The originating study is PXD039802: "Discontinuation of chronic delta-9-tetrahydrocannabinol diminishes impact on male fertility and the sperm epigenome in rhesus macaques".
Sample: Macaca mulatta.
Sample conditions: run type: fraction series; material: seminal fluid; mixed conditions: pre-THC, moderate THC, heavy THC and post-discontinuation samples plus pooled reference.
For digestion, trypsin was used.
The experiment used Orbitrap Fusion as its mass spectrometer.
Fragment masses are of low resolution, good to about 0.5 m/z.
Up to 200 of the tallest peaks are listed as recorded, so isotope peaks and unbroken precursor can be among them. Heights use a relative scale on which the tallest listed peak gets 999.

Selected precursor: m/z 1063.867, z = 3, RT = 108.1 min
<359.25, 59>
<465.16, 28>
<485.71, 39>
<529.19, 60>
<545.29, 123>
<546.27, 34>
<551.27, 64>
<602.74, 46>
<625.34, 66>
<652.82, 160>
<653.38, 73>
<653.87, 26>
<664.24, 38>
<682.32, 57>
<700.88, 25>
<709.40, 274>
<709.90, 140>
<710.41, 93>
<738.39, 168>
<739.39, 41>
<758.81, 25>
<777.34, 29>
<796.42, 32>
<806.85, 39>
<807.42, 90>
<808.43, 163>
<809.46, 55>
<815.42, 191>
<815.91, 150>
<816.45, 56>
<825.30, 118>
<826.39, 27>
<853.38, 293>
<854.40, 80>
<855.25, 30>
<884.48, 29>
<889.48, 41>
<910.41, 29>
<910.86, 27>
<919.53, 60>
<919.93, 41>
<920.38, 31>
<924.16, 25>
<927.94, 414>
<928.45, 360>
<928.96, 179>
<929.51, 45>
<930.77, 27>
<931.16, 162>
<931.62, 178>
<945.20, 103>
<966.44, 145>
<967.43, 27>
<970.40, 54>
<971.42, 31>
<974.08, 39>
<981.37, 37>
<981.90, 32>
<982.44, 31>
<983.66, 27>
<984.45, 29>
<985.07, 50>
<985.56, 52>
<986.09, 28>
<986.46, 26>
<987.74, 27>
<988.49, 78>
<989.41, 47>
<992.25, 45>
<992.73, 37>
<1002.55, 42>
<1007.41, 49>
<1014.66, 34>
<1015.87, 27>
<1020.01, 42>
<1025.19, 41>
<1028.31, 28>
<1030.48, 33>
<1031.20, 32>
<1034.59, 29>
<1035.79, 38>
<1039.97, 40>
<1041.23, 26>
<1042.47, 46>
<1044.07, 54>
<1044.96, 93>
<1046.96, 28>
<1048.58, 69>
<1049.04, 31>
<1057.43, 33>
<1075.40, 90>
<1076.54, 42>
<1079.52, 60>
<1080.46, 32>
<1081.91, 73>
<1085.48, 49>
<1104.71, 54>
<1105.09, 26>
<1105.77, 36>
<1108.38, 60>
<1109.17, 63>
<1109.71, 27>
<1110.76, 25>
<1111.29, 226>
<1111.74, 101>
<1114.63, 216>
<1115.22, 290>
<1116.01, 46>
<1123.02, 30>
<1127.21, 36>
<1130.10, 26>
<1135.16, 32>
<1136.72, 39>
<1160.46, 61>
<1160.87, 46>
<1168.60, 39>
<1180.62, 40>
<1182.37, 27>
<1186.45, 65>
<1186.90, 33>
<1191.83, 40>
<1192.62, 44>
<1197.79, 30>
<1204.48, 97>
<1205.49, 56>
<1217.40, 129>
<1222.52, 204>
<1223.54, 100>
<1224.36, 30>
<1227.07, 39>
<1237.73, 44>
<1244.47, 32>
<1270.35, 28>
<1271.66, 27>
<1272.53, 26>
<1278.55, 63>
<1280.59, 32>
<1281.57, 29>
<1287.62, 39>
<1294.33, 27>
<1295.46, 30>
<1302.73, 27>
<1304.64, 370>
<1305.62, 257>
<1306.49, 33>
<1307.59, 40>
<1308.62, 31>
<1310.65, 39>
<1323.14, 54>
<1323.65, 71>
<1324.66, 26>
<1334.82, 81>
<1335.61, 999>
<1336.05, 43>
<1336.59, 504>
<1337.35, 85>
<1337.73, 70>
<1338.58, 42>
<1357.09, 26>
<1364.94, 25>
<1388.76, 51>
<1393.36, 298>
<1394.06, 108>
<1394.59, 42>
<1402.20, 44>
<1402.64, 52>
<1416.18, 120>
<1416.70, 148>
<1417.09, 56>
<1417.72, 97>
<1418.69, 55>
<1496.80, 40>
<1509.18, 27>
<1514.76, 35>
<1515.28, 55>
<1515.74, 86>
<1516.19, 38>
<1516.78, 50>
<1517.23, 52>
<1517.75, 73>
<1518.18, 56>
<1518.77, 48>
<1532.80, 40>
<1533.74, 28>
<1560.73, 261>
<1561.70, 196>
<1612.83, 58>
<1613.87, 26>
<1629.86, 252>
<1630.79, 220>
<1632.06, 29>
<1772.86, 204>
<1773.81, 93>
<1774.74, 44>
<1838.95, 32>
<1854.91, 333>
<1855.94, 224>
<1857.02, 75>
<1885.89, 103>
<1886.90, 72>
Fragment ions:
359.25 y3
465.16 b1
545.29 y4
546.27 y4 isotope
625.34 b2
652.82 y11 2+
682.32 y5
709.40 y12 2+
738.39 b3
739.39 b3 isotope
796.42 y6
815.42 y14 2+
825.30 b4
826.39 b4 isotope
853.38 y7
854.40 y7 isotope
927.94 y16 2+
966.44 y8
967.43 y8 isotope
970.40 b5-H2O
971.42 b5-H2O isotope
988.49 b5
989.41 b5 isotope
1075.40 b6
1076.54 b6 isotope
1079.52 y9
1080.46 y9 isotope
1204.48 b7-H2O
1205.49 b7-H2O isotope
1222.52 b7
1223.54 b7 isotope
1304.64 y11
1305.62 y11 isotope
1335.61 b8
1416.70 b21 2+
1515.74 y13-NH3
1532.80 y13
1533.74 y13 isotope
1560.73 b10
1561.70 b10 isotope
1629.86 y14
1630.79 y14 isotope
1772.86 b12
1773.81 b12 isotope
1854.91 y16
1855.94 y16 isotope
1885.89 b13
1886.90 b13 isotope
First choice: [TMTpro]-C[Carbamidomethyl]C[Carbamidomethyl]ISYSFLPQPDLPQLIGNHWPSR
Match confidence: 99%
Mods: a TMTpro tag on the N-terminus, carbamidomethylation on C1 and carbamidomethylation on C2; Share of listed intensity explained: 44%